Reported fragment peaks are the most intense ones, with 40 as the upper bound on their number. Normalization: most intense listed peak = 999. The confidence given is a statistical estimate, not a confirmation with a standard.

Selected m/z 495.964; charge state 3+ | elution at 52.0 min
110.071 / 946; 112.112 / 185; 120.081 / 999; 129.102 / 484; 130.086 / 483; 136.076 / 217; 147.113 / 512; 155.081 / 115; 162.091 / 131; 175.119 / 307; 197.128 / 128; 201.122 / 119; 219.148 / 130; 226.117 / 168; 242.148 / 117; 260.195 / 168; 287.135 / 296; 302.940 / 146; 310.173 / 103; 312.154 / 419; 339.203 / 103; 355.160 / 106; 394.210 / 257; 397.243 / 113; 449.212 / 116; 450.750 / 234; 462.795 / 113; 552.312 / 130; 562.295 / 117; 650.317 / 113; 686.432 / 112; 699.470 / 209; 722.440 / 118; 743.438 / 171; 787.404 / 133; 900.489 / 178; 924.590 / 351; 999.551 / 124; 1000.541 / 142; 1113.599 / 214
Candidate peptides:
- [Delta:H(2)C(2)]-IGDLHPQIVNLLK (fairly confident)
Modified residues: an acetaldehyde adduct on the N-terminus | Calculated mass: 1484.8715 Da | Matched intensity: 64% | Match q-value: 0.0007 | Protein match: Collagen alpha-3(VI) chain (COL6A3, P12111) | Protein's organism: Homo sapiens | Neutral mass: 1484.870 Da | Order not shown by the fragments: I1-G2, L4-H5, P6-Q7
Fragment ions: Imm-H = 110.071 | a1 = 112.112 | y1-H2O = 129.102 | y1-NH3 = 130.086 | y1 = 147.113 | b2 = 197.128 | int. PQ = 226.117 | int. QI = 242.148 | y2 = 260.195 | b3 = 312.154 | int. PQI = 339.203 | b7 2+ = 394.210 | b8 2+ = 450.750 | y8 2+ = 462.795 | int. PQIVN = 552.312 | b5 = 562.295 | y6 = 699.470 | prec 2+ = 743.438 | b7 = 787.404 | b8 = 900.489 | y8 = 924.590 | b9 = 999.551 | b10 = 1113.599

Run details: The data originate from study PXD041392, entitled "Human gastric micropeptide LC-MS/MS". Taxon: Homo sapiens. Sample conditions: extract: 3-10 kDa ultrafiltration fraction. Digestion protease: trypsin. Instrument = Orbitrap Fusion Lumos; fragmentation = HCD.